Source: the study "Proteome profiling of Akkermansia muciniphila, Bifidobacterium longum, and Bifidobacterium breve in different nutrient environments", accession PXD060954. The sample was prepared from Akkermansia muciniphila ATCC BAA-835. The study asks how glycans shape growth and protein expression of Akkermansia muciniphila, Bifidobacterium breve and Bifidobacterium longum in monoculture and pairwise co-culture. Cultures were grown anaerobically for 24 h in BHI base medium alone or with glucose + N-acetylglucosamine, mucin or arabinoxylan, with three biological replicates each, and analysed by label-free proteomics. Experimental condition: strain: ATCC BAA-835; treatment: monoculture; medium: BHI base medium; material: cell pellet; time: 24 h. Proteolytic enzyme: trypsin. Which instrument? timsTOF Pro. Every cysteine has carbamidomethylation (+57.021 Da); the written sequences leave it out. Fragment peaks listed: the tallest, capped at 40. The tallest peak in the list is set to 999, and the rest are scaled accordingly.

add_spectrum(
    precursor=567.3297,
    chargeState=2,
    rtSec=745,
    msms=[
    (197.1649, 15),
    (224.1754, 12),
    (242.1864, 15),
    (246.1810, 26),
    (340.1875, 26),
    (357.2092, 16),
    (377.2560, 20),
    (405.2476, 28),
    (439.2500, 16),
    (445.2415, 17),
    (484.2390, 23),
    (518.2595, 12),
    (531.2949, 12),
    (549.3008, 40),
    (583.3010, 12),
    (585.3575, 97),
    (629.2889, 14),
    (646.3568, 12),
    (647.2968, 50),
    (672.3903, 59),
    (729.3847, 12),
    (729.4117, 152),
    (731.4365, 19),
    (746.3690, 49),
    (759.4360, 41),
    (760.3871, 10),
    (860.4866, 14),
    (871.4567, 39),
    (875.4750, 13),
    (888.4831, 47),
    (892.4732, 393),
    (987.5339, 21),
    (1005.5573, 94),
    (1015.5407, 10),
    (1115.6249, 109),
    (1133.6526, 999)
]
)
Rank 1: KIYGSPIEVK
Match confidence: secure, 99%
Close rivals: -
Modifications: none; Molecular formula: C53H88N12O15; Precursor error: -3.8 ppm; Share of listed intensity explained: 85%; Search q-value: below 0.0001; From protein: ROK family protein (Amuc_0590, B2UPF0); Organism: Akkermansia muciniphila
Identified fragments: 1133.6526: precursor | 892.4732: y8 | 729.4117: y7 | 585.3575: y5 | 1005.5573: y9 | 672.3903: y6 | 888.4831: b8 | 759.4360: b7 | 549.3008: b5 | 871.4567: b8-17 | 405.2476: b3 | 246.1810: y2 | 340.1875: int(PIE) | 377.2560: a3 | 445.2415: b4-17 | 357.2092: y3-18 | 439.2500: int(PIEV) | 242.1864: b2 | 860.4866: a8 | 531.2949: b5-18 | 646.3568: b6 | 224.1754: b2-18